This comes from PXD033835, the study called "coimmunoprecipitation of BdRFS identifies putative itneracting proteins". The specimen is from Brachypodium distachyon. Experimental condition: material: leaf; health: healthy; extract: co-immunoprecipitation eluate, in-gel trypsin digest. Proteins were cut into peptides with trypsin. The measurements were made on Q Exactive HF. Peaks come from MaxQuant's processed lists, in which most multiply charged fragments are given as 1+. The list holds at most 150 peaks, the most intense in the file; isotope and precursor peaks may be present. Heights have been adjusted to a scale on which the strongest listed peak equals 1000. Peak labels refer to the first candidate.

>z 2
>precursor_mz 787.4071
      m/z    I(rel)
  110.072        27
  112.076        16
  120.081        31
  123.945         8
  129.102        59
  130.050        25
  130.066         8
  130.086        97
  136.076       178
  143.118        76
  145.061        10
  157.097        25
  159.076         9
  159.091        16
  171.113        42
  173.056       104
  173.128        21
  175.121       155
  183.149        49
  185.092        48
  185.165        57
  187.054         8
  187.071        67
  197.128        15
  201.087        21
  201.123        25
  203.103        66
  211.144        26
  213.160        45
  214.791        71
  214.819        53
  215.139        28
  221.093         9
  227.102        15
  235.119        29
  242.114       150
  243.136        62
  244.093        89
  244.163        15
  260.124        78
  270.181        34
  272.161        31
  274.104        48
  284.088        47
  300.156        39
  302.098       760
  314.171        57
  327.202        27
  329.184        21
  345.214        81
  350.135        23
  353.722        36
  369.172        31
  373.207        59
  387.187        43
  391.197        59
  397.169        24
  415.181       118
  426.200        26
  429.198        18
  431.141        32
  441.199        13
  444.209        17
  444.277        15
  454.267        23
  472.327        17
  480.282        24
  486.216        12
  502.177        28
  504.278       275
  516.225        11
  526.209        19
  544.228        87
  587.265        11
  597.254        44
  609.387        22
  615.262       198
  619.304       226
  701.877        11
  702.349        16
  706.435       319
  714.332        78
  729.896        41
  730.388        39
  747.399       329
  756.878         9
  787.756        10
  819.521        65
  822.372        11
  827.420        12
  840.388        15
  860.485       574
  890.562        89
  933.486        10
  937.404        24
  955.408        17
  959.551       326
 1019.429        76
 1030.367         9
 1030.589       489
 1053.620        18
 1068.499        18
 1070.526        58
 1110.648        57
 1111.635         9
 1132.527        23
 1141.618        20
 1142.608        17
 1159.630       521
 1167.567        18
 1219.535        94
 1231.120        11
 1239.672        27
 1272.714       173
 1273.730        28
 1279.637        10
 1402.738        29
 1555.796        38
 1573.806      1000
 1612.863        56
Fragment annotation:
175.12 y1 +R
391.20 y3 +SE
504.28 y4 +I
619.30 y5 +D
747.40 y6 +K
860.49 y7 +L
959.55 y8 +V
480.28 y8^2+
1030.59 y9 +A
1159.63 y10 +E
1272.71 y11 +I
729.90 y13^2+ +GE
173.06 b2 +DG
302.10 b3 +E
415.18 b4 +I
544.23 b5 +E
615.26 b6 +A
714.33 b7 +V
827.42 b8 +L
1070.53 b10 +KD
1141.62 y10-H2O
284.09 b3-H2O
397.17 b4-H2O
526.21 b5-H2O
597.25 b6-H2O
145.06 a2
274.10 a3
387.19 a4
587.27 a6
1573.81 prec
143.12 int. AV-CO
159.08 int. GE-CO
171.11 int. AV
173.13 int. IS-CO
185.17 int. VL-CO
187.07 int. GE
201.09 int. EA
201.12 int. IS
213.16 int. VL
215.14 int. EI-CO
243.14 int. EI
300.16 int. GEI
314.17 int. IEA
429.20 int. GEIE
Interpretation: DGEIEAVLKDISER
Certainty: 0.99
Mods: none
Chemical formula: C66H112N18O26
Precursor error: +0.1 ppm
Bonds covered: 12 of 13
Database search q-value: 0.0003
Source protein: Protein THYLAKOID FORMATION1, chloroplastic (LOC100839581, A0A0Q3RRV6)
Precursor neutral mass: 1572.800 Da
Residues the ladder does not order: S12-E13